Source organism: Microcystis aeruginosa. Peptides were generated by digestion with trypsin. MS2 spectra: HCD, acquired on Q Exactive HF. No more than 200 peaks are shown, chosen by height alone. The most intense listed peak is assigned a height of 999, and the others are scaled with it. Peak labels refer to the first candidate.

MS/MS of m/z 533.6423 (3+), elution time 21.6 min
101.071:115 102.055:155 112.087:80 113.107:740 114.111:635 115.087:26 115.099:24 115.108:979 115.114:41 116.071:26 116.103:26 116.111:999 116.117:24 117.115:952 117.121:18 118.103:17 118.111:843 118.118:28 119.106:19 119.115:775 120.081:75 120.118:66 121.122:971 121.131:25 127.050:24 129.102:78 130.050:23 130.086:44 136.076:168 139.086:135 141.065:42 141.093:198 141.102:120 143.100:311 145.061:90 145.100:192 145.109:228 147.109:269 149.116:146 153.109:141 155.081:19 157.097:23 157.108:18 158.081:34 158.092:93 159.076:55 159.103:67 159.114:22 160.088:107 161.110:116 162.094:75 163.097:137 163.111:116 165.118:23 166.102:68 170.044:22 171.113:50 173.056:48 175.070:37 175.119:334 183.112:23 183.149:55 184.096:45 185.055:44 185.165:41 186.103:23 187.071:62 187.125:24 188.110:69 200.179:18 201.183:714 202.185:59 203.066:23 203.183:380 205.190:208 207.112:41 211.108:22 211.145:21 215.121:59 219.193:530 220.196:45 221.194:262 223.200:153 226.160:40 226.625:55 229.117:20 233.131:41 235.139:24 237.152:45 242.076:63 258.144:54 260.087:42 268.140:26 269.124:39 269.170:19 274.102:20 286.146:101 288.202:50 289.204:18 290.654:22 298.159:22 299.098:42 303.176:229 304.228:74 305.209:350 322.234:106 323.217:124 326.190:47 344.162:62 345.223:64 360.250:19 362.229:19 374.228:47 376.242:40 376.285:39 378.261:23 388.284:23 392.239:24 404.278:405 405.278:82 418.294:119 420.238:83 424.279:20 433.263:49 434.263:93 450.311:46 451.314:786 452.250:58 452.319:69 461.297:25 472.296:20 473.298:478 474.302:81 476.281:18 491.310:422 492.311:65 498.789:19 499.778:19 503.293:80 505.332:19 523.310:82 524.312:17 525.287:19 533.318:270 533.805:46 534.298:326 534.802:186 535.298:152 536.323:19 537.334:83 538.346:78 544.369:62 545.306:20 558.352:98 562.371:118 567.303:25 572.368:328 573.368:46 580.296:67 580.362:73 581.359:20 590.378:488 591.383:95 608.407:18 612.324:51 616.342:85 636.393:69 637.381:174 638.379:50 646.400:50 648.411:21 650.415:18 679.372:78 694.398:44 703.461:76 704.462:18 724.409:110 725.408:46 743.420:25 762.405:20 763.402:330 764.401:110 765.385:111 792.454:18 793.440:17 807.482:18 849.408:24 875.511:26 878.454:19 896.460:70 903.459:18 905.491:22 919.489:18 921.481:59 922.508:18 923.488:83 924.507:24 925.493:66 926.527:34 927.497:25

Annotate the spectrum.
Imm-E 102.055 | reporter ion 113.107 | reporter ion 114.111 | reporter ion 115.108 | reporter ion 115.114 | reporter ion 116.103 | reporter ion 116.111 | reporter ion 116.117 | reporter ion 117.115 | reporter ion 117.121 | reporter ion 118.103 | reporter ion 118.111 | reporter ion 118.118 | reporter ion 119.106 | reporter ion 119.115 | reporter ion 120.118 | reporter ion 121.122 | y1²⁺ 226.160 | int(GDS-H2O) 242.076 | int(GDS) 260.087 | int(SGE) 274.102 | tag ion 305.209 | a1 376.285 | b1 404.278 | b1 iso1 405.278 | y1 451.314 | y1 iso1 452.319 | b2-H2O 473.298 | b2-H2O iso1 474.302 | b2 491.310 | b2 iso1 492.311 | b3-H2O 572.368 | b3-H2O iso1 573.368 | y2 580.362 | b3 590.378 | b3 iso1 591.383 | y3 637.381 | y3 iso1 638.379 | b4 703.461 | b4 iso1 704.462 | y4 724.409 | y4 iso1 725.408 | b6 875.511 | y6-H2O 878.454 | y6 896.460

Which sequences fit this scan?
(itraq8)-VSVIGDSGEK(itraq8) 0.99

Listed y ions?
y1, y2, y3, y4 and y6.

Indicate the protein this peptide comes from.
Dihydrolipoyl dehydrogenase (MAE_50450, B0JWY0), residues 135 to 144.